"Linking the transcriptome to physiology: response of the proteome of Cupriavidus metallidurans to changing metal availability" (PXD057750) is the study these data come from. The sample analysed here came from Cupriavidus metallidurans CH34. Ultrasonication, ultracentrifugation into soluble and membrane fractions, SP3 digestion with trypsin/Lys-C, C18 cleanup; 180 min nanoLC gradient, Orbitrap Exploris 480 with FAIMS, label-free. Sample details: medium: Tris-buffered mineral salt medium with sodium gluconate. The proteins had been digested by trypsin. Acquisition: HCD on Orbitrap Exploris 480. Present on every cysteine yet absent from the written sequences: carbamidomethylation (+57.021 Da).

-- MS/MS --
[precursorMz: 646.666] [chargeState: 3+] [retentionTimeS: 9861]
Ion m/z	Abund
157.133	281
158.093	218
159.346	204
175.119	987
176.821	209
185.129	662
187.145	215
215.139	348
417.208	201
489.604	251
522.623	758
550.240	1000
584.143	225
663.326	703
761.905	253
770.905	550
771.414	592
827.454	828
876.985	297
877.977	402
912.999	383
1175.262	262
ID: LTPAFTTAVEMILGCTGR
Match confidence: 60%
Neutral mass: 1936.976 Da
Peak annotations: 175.119: y1, 550.240: y5, 663.326: y6, 215.139: b2, 158.093: y1-NH3, 187.145: a2